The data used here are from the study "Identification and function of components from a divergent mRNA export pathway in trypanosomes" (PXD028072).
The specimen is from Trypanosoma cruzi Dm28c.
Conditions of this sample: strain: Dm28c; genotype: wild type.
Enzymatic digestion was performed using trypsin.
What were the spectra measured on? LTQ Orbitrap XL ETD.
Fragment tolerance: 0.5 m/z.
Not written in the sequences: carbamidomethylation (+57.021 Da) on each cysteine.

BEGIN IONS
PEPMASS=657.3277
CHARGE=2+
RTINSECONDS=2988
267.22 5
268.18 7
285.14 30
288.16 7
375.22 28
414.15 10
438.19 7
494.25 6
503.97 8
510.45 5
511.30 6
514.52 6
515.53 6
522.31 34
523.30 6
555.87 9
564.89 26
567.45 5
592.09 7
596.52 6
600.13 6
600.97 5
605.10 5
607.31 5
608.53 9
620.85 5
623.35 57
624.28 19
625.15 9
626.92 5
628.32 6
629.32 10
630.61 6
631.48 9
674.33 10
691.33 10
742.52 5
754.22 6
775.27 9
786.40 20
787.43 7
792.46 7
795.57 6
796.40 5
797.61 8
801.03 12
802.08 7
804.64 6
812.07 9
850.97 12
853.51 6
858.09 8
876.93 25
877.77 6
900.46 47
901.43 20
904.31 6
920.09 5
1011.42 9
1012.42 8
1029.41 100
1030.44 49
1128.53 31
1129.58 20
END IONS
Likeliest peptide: NAVENYTFSLR - 99%
PTMs: none
Error: -0.2 ppm
Explained intensity: 68%
Neutral mass: 1312.641 Da
Fragment annotation:
1029.41	y8
623.35	y5
1030.44	y8 13C
900.46	y7
522.31	y4
1128.53	y9
285.14	b3
375.22	y3
564.89	y9^2
1129.58	y9 13C
786.40	y6
901.43	y7 13C
624.28	y5 13C
674.33	b6-NH3
691.33	b6
414.15	b4
1011.42	y8-H2O
555.87	y9-H2O^2
775.27	b7-NH3
268.18	b3-NH3
792.46	b7
288.16	y2
787.43	y6 13C
511.30	b5-NH3
523.30	y4 13C
267.22	b3-H2O